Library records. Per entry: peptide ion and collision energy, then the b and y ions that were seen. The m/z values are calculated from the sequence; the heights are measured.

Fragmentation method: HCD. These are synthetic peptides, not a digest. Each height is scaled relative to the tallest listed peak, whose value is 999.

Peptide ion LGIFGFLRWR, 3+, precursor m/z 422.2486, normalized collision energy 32
171.113 100 b2
175.119 130 y1
361.198 50 y2
417.740 160 y6²⁺
491.275 529 y7²⁺
547.817 300 y8²⁺
576.327 999 y9²⁺
834.473 20 y6
981.542 30 y7

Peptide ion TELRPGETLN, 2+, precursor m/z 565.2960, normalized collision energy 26
133.061 390 y1
231.098 500 b2
246.145 100 y2
344.182 60 b3
347.193 30 y3
392.203 40 b7²⁺
442.727 370 b8²⁺
499.269 220 b9²⁺
500.283 539 b4
630.309 170 y6
654.357 110 b6
783.400 460 b7
786.410 90 y7
884.447 999 b8
899.495 310 y8
997.531 519 b9
1028.537 20 y9

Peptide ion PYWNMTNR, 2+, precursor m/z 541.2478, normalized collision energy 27
175.119 50 y1
261.123 370 b2
289.162 20 y2
390.210 90 y3
411.190 20 y6²⁺
447.203 70 b3
492.721 30 y7²⁺
521.250 120 y4
561.246 40 b4
635.293 330 y5
692.286 20 b5
821.372 999 y6
984.436 330 y7

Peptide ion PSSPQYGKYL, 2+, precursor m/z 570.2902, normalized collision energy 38
132.102 200 y1
185.092 999 b2
272.124 430 b3
295.165 692 y2
369.177 138 b4
386.205 169 y6²⁺
423.260 369 y3
434.732 215 y7²⁺
478.248 15 y8²⁺
480.282 384 y4
497.235 369 b5
504.743 15 b9²⁺
643.345 446 y5
660.299 108 b6
717.320 92 b7
771.404 92 y6
845.415 108 b8
868.456 507 y7
955.488 108 y8
1042.520 123 y9

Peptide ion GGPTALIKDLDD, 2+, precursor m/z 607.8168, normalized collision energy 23
134.045 140 y1
212.103 80 b3
249.072 629 y2
313.151 250 b4
384.188 639 b5
427.243 50 b9²⁺
477.183 60 y4
497.272 589 b6
541.298 599 b11²⁺
550.795 999 y10²⁺
579.306 90 y11²⁺
605.278 549 y5
610.356 320 b7
718.362 709 y6
831.446 819 y7
853.478 100 b9
902.483 390 y8
966.562 310 b10
1003.531 130 y9
1081.589 70 b11

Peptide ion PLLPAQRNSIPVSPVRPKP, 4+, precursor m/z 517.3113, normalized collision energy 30
116.071 490 y1
211.144 999 b2
324.228 350 b3
347.224 320 y6²⁺
390.740 210 y7²⁺
440.274 50 y8²⁺
488.801 669 y9²⁺
489.280 589 b9²⁺
545.822 470 b10²⁺
581.672 410 y16³⁺
596.388 90 y5
619.367 220 y17³⁺
643.883 70 b12²⁺
693.441 639 y6
780.473 639 y7
823.478 110 y15²⁺
872.005 210 y16²⁺
879.541 130 y8
976.594 559 y9
1090.637 80 b10

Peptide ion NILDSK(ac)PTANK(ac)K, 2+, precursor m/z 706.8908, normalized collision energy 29
147.113 20 y1
228.134 490 b2
317.218 50 y2
341.218 150 b3
431.261 90 y3
435.756 20 y7²⁺
456.245 80 b4
479.272 30 y8²⁺
502.298 70 y4
536.785 10 y9²⁺
543.277 20 b5
593.327 80 y10²⁺
603.346 40 y5
700.399 999 y6
713.383 40 b6
870.504 130 y7
957.536 250 y8
1072.563 500 y9
1185.647 470 y10

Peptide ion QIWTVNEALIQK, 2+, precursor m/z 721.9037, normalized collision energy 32
147.113 279 y1
242.150 999 b2
275.171 581 y2
388.255 569 y3
501.340 337 y4
529.277 81 b4
572.377 337 y5
601.332 35 y10²⁺
701.419 151 y6
815.462 697 y7
914.531 395 y8
942.468 23 b8
1015.578 465 y9
1055.552 23 b9
1201.658 593 y10
1314.742 12 y11

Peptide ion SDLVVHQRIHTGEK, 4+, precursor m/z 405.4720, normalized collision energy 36
147.113 708 y1
203.066 392 b2
276.155 89 y2
333.177 316 y3
369.200 278 y9³⁺
402.223 76 y10³⁺
434.225 443 y4
484.767 190 y8²⁺
553.297 999 y9²⁺
571.283 215 y5
602.831 417 y10²⁺
643.852 51 b11²⁺
652.365 177 y11²⁺
672.363 139 b12²⁺
684.367 63 y6
840.469 202 y7
968.527 417 y8
1105.586 177 y9